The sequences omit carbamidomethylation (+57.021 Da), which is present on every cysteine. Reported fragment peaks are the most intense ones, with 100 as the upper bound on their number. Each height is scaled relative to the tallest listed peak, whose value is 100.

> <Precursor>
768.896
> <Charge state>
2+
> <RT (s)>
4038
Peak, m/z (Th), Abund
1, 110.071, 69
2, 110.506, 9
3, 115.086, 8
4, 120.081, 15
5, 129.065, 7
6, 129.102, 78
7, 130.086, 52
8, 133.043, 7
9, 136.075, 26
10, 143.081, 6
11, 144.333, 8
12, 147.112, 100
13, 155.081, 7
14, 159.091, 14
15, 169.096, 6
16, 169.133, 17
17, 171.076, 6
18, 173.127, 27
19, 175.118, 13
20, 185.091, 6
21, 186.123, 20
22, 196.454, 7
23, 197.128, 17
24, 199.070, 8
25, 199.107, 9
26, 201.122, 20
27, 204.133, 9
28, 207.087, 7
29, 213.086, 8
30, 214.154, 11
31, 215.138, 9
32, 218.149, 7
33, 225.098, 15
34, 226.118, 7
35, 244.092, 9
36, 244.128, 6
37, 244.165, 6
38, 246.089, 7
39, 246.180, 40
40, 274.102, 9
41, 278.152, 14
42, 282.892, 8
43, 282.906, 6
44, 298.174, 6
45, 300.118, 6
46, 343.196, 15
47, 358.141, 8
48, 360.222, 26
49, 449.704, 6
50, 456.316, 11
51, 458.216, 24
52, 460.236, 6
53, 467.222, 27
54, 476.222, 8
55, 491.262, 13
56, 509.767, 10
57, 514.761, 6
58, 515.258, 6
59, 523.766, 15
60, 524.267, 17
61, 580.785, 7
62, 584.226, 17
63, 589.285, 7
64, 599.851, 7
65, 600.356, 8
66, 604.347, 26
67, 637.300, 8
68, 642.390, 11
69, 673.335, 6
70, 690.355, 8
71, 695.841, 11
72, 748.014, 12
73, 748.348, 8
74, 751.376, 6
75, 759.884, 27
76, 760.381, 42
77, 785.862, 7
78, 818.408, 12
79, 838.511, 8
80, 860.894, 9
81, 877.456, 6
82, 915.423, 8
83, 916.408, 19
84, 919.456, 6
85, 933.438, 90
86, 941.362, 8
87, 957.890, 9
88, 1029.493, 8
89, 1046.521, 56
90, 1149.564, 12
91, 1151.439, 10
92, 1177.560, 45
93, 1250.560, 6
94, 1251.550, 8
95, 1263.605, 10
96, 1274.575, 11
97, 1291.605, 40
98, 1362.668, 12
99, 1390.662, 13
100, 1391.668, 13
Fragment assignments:
y1 147.112
y2 246.180
y3 360.222
y4 491.262
y5 604.347
b5 690.355
b6 818.408
b7 933.438
b7^2+ 467.222
b8 1046.521
b8^2+ 523.766
b9 1177.560
b9^2+ 589.285
b10 1291.605
b11 1390.662
b11^2+ 695.841
y1-H2O 129.102
y1-NH3 130.086
y3-NH3 343.196
b7-H2O 915.423
b7-NH3 916.408
b7-H2O^2+ 458.216
b8-NH3 1029.493
b8-H2O^2+ 514.761
b10-NH3 1274.575
b10-H2O^2+ 637.300
a2 214.154
a9 1149.564
a10 1263.605
a11 1362.668
prec-H2O^2+ 759.884
prec-NH3^2+ 760.381
int. QD 244.092
int. MN 246.089
Imm-Y 136.075
b8-H2O^2+ 13C 515.258
b8^2+ 13C 524.267
b11 13C 1391.668
Top candidate: QIREYQDLMNVK (likely, 70%) / QLREYQDLMNVK (unlikely, 30%)
These differ only by I and L, which have the same mass.
Measured neutral mass: 1535.777 Da
Further peaks fit a co-eluting peptide: HSTEEPMELSEDERNELMK (3+), giving b2 225.098, y2 278.152, b5 584.226, y7 919.456, b8 941.362, y10 1250.560

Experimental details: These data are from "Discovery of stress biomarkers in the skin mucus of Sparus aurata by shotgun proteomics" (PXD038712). Biological source: Sparus aurata. Experimental condition: material: skin mucus; treatment: hypoxia. The proteins had been digested by trypsin. Measurements were performed with Q Exactive as the instrument.